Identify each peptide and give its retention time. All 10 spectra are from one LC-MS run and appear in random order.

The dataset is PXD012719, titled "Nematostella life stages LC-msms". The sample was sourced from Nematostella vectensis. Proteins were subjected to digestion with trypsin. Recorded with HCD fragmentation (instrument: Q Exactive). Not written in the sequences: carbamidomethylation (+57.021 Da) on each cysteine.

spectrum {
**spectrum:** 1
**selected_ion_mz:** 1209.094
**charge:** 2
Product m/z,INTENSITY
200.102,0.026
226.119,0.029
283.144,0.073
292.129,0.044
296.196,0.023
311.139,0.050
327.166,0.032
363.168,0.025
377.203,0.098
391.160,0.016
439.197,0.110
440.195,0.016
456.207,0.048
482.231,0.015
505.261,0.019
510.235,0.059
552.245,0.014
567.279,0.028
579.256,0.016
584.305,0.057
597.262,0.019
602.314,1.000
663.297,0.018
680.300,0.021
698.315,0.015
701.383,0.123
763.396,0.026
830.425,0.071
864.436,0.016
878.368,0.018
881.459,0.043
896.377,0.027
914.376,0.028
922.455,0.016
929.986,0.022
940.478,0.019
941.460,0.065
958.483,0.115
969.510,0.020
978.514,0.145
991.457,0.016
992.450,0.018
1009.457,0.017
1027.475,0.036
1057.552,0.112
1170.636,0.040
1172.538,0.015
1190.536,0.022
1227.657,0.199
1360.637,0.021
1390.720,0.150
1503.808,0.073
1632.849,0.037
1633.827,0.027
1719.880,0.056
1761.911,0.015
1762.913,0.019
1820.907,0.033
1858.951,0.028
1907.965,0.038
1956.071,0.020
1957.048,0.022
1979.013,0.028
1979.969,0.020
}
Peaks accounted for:
377.203 → y3 +TEK
505.261 → y4 +Q
602.314 → y5 +P
701.383 → y6 +V
830.425 → y7 +E
958.483 → y8 +Q
1057.552 → y9 +V
1170.636 → y10 +L
1227.657 → y11 +G
1390.720 → y12 +Y
1503.808 → y13 +L
1632.849 → y14 +E
1719.880 → y15 +S
1907.965 → y17 +ST
1979.013 → y18 +A
311.139 → b2 +FY
439.197 → b3 +Q
510.235 → b4 +A
597.262 → b5 +S
698.315 → b6 +T
1027.475 → b9 +SEL
1190.536 → b10 +Y
1360.637 → b12 +GL
584.305 → y5-H2O
940.478 → y8-H2O
941.460 → y8-NH3
579.256 → b5-H2O
680.300 → b6-H2O
896.377 → b8-H2O
1009.457 → b9-H2O
283.144 → a2
200.102 → int QA
226.119 → int PQ
292.129 → int YQ
327.166 → int PQT
363.168 → int YQA
456.207 → int PQTE
Potential peptides:
  FYQASTSELYGLVQEVPQTEK | 99%
RT (min): 112.0

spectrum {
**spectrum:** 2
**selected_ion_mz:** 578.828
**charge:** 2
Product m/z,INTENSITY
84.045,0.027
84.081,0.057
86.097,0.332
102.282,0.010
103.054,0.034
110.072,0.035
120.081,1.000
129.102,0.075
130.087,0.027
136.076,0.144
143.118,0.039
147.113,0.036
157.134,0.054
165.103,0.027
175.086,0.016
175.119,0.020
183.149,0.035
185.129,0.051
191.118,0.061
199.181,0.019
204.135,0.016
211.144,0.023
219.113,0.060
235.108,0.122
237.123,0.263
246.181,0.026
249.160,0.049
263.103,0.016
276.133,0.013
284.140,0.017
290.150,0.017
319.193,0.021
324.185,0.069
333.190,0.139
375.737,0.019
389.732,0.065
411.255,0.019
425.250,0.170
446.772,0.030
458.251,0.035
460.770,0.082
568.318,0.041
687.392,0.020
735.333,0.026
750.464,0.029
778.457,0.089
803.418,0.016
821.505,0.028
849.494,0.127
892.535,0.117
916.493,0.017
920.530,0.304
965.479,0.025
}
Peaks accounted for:
237.123 → y2 +FA
568.318 → b5
333.190 → b6(2+) +P
778.457 → b7 +I
389.732 → b7(2+)
849.494 → b8 +A
425.250 → b8(2+)
920.530 → b9 +A
460.770 → b9(2+)
219.113 → y2-H2O
290.150 → y3-H2O
324.185 → b6-H2O(2+)
750.464 → a7
892.535 → a9
157.134 → int IA-CO
183.149 → int PI-CO
185.129 → int IA
211.144 → int PI
86.097 → immonium L/I
120.081 → immonium F
Potential peptides:
  RPINSPIAAFA | 99%
RT (min): 83.2

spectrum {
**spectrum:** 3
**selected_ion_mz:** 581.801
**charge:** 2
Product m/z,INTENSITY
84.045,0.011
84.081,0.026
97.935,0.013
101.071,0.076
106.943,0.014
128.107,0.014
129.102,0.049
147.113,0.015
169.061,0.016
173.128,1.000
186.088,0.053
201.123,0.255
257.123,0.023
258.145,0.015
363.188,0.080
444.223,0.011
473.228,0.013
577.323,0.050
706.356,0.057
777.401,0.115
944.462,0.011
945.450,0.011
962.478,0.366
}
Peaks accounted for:
147.113 → y1 +K
363.188 → y3 +SE
577.323 → y5 +TL
706.356 → y6 +E
777.401 → y7 +A
962.478 → y9 +GQ
201.123 → b2 +TV
258.145 → b3 +G
129.102 → y1-H2O
444.223 → y8-H2O(2+)
944.462 → y9-H2O
945.450 → y9-NH3
473.228 → y9-NH3(2+)
173.128 → a2
186.088 → int GQ
257.123 → int GQA
84.045 → immonium E-H2O
84.081 → immonium K-NH3
101.071 → immonium Q
Potential peptides:
  TVGQAETLSEK | 99%
RT (min): 48.9

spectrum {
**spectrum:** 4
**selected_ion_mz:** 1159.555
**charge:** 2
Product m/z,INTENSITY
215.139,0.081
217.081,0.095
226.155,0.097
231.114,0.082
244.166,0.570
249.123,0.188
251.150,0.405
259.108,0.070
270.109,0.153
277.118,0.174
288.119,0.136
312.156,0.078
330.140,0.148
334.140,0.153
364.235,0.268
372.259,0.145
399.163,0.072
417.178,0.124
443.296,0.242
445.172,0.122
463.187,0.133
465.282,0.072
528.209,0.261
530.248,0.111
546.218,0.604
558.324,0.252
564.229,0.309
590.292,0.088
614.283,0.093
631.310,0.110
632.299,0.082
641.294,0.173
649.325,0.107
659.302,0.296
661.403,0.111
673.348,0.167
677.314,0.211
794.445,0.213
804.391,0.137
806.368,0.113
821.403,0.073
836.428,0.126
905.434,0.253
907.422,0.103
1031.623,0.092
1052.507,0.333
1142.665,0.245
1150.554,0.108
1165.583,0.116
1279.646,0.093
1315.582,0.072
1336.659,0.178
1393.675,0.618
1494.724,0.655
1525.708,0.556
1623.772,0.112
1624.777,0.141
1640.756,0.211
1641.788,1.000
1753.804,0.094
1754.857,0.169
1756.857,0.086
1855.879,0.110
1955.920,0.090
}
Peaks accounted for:
244.166 → y2 +PK
372.259 → y3 +K
443.296 → y4 +A
558.324 → y5 +D
673.348 → y6 +D
804.391 → y7 +M
905.434 → y8 +T
1052.507 → y9 +F
1165.583 → y10 +I
1279.646 → y11 +N
1336.659 → y12 +G
1393.675 → y13 +G
1494.724 → y14 +T
1641.788 → y15 +F
821.403 → y15(2+)
1754.857 → y16 +I
277.118 → b2 +EF
463.187 → b4 +AD
564.229 → b5 +T
677.314 → b6 +I
226.155 → y2-H2O
631.310 → y11-H2O(2+)
1623.772 → y15-H2O
1624.777 → y15-NH3
259.108 → b2-H2O
330.140 → b3-H2O
445.172 → b4-H2O
546.218 → b5-H2O
659.302 → b6-H2O
806.368 → b7-H2O
907.422 → b8-H2O
249.123 → a2
1150.554 → p-H2O(2+)
215.139 → int TI
217.081 → int DT
270.109 → int ADT-H2O
288.119 → int ADT
334.140 → int FAD
Potential peptides:
  EFADTIFTGGNIFTMDDAKPK | 99%
RT (min): 116.8

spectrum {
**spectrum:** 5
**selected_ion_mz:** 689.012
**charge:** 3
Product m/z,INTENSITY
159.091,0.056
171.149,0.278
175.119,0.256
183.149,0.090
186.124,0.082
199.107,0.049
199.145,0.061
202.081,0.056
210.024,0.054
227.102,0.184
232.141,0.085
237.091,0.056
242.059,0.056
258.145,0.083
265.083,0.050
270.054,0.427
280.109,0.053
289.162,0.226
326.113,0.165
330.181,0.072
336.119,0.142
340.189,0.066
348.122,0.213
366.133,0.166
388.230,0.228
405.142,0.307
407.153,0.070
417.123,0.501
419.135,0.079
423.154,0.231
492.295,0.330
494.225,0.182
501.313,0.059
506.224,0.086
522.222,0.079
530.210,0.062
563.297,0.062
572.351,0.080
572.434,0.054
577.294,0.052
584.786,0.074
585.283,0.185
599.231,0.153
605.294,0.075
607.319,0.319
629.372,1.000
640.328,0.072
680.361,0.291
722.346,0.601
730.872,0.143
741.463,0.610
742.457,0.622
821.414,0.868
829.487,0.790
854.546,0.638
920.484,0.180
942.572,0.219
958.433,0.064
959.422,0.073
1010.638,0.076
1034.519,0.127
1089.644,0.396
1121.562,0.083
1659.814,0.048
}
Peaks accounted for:
175.119 → y1 +R
232.141 → y2 +G
492.295 → y4 +FI
607.319 → y5 +D
722.346 → y6 +D
821.414 → y7 +V
920.484 → y8 +V
1034.519 → y9 +N
1121.562 → y10 +S
730.872 → y13(2+) +PEL
199.145 → b2 +VV
605.294 → b6
171.149 → a2
577.294 → a6
336.119 → int DGY
340.189 → int PEL
407.153 → int DGYA
640.328 → int PELSNV
Potential peptides:
  VVDGYAPELSNVVDDFIGR | 99%
RT (min): 137.4

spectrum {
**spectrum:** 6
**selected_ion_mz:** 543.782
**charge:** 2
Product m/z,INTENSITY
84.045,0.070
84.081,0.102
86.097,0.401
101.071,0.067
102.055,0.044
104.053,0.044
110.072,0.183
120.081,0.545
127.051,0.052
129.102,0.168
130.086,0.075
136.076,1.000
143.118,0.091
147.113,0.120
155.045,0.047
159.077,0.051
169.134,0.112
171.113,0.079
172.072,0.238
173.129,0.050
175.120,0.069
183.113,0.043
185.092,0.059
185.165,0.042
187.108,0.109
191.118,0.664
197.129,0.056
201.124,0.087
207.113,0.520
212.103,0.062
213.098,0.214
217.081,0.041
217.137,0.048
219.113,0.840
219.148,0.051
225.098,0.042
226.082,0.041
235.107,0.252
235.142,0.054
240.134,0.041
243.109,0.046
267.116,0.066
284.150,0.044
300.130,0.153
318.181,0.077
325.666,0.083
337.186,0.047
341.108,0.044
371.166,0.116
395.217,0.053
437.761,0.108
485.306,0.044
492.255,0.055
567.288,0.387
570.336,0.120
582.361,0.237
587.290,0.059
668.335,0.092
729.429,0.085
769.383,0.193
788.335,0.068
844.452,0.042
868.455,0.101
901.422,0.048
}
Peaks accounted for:
213.098 → y2 +HG
300.130 → y3 +S
371.166 → y4 +A
567.288 → y6 +PV
284.150 → y6(2+)
668.335 → y7 +T
769.383 → y8 +T
868.455 → y9 +V
219.113 → b2 +AF
318.181 → b3 +V
325.666 → y7-H2O(2+)
191.118 → a2
492.255 → int PVASH
110.072 → immonium H
120.081 → immonium F
Potential peptides:
  AFVTTPVASHG | 99%
RT (min): 57.2

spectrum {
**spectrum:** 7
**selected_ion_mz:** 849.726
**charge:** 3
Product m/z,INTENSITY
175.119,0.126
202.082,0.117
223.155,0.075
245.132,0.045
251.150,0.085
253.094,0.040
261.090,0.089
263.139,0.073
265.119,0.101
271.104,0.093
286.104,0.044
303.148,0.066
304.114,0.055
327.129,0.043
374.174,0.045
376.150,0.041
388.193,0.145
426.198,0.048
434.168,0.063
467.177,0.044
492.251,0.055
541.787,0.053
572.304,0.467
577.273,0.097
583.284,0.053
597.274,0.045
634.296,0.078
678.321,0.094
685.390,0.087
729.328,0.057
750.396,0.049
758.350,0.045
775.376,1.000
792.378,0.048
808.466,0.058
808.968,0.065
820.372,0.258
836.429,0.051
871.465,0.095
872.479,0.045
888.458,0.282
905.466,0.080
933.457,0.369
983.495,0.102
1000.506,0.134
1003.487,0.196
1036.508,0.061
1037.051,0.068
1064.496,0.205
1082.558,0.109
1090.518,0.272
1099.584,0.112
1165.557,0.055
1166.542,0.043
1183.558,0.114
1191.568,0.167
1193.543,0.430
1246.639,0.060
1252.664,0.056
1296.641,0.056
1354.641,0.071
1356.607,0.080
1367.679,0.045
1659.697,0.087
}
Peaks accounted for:
175.119 → y1 +R
678.321 → y5
775.376 → y6 +P
388.193 → y6(2+)
888.458 → y7 +L
1003.487 → y8 +D
1090.518 → y9 +S
1191.568 → y10 +T
1354.641 → y11 +Y
577.273 → b4
634.296 → b5 +G
820.372 → b6 +W
933.457 → b7 +L
1064.496 → b8 +M
1193.543 → b9 +E
597.274 → b9(2+)
1356.607 → b10 +Y
729.328 → b11(2+) +T
1659.697 → b13 +SD
758.350 → y6-NH3
303.148 → b2-NH3
792.378 → a6
905.466 → a7
1036.508 → a8
245.132 → int LM
261.090 → int ME
265.119 → int YT
286.104 → int TSD-H2O
304.114 → int TSD
374.174 → int LME
467.177 → int YTSD
Potential peptides:
  RYEQGWLMEYTSDLPTCIER | 99%
RT (min): 112.4

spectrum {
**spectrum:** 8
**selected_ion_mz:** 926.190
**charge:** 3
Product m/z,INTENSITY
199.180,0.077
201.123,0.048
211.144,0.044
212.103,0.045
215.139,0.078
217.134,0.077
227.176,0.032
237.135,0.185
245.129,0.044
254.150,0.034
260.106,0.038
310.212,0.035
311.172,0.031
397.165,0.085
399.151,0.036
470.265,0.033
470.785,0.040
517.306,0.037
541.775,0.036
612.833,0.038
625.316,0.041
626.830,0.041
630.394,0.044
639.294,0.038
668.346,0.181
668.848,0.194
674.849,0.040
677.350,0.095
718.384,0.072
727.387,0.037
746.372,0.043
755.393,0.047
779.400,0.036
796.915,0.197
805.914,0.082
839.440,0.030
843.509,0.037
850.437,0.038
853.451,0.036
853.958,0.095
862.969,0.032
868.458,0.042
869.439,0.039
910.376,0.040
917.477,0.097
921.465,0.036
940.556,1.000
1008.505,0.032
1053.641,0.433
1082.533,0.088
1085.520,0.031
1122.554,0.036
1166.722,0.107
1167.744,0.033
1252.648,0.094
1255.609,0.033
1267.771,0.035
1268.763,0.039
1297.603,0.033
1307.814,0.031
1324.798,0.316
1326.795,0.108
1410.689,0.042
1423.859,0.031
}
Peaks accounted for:
517.306 → y4
630.394 → y5 +L
843.509 → y7 +NV
940.556 → y8 +P
470.785 → y8(2+)
1053.641 → y9 +L
1166.722 → y10 +I
1267.771 → y11 +T
1324.798 → y12 +G
1423.859 → y13 +V
237.135 → b2 +VH
397.165 → b3 +C
868.458 → b7
1082.533 → b9 +VD
541.775 → b9(2+)
1252.648 → b11 +GI
626.830 → b11(2+)
677.350 → b12(2+) +T
755.393 → b14(2+) +VG
805.914 → b15(2+) +T
850.437 → b7-H2O
1122.554 → b10-NH3
668.346 → b12-H2O(2+)
668.848 → b12-NH3(2+)
718.384 → b13-NH3(2+)
796.915 → b15-H2O(2+)
853.451 → b16-H2O(2+)
853.958 → b16-NH3(2+)
199.180 → int IL-CO
201.123 → int TV
211.144 → int LP
212.103 → int PN
215.139 → int IT
217.134 → int PF-CO
227.176 → int IL
245.129 → int PF
311.172 → int PNV
Potential peptides:
  VHCKPFVVDGITVGTILPNVLTQIR | 99%
RT (min): 121.2

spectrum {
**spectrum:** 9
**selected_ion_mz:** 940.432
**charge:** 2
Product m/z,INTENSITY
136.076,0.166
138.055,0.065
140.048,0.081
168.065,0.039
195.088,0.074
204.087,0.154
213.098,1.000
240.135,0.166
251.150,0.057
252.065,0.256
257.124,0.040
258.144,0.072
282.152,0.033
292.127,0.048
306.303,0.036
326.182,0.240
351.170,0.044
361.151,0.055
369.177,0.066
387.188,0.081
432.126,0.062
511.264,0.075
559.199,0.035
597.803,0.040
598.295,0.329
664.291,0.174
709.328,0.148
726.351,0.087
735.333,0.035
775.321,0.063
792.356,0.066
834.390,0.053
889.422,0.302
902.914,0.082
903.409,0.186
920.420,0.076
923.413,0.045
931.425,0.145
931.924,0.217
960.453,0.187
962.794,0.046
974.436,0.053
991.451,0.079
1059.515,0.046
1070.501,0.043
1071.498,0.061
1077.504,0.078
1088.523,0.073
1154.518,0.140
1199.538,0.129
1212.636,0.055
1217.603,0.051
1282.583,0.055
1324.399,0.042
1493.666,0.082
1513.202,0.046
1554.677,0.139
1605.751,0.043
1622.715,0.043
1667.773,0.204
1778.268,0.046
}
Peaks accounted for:
213.098 → y2 +HG
326.182 → y3 +L
511.264 → y5 +GQ
598.295 → y6 +S
726.351 → y7 +Q
889.422 → y8 +Y
960.453 → y9 +A
1088.523 → y10 +Q
1493.666 → y14
1622.715 → y15 +E
258.144 → b2 +KE
387.188 → b3 +E
664.291 → b6 +GGY
792.356 → b7 +Q
920.420 → b8 +Q
991.451 → b9 +A
1154.518 → b10 +Y
1282.583 → b11 +Q
1554.677 → b14 +SGQ
1667.773 → b15 +L
834.390 → b15(2+)
902.914 → b16(2+) +H
195.088 → y2-H2O
709.328 → y7-NH3
1070.501 → y10-H2O
1071.498 → y10-NH3
1199.538 → y11-NH3
240.135 → b2-H2O
369.177 → b3-H2O
775.321 → b7-NH3
974.436 → b9-NH3
931.425 → p-H2O(2+)
931.924 → p-NH3(2+)
251.150 → int LH
257.124 → int QQ
292.127 → int YQ
136.076 → immonium Y
Potential peptides:
  KEEGGYQQAYQSGQLHG | 99%
RT (min): 51.4

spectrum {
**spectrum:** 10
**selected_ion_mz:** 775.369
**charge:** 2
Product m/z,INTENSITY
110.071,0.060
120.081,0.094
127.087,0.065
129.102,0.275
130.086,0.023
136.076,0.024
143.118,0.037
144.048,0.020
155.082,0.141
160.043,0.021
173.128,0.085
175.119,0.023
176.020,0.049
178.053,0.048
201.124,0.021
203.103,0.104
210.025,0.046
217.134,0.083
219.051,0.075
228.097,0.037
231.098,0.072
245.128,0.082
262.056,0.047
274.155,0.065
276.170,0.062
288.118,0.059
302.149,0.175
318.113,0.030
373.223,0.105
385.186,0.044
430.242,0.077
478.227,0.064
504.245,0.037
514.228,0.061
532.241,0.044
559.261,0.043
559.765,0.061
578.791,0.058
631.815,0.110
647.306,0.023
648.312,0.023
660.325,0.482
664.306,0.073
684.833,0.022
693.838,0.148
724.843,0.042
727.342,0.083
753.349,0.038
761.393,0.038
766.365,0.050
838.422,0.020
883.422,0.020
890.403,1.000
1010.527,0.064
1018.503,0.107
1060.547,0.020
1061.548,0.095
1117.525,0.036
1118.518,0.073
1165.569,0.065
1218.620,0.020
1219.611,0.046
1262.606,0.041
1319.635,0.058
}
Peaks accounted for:
664.306 → y4
890.403 → y6 +PE
1018.503 → y7 +K
1165.569 → y8 +F
1262.606 → y9 +P
631.815 → y9(2+)
1319.635 → y10 +G
724.843 → y11(2+) +E
231.098 → b2 +TE
288.118 → b3 +G
532.241 → b5 +PF
660.325 → b6 +K
684.833 → b11(2+)
514.228 → b5-H2O
203.103 → a2
504.245 → a5
766.365 → p-H2O(2+)
127.087 → int GP-CO
155.082 → int GP
217.134 → int PF-CO
245.128 → int PF
276.170 → int FK
302.149 → int GPF
373.223 → int PFK
430.242 → int GPFK
120.081 → immonium F
136.076 → immonium Y
Potential peptides:
  TEGPFKPEYYRY | 99%
RT (min): 69.0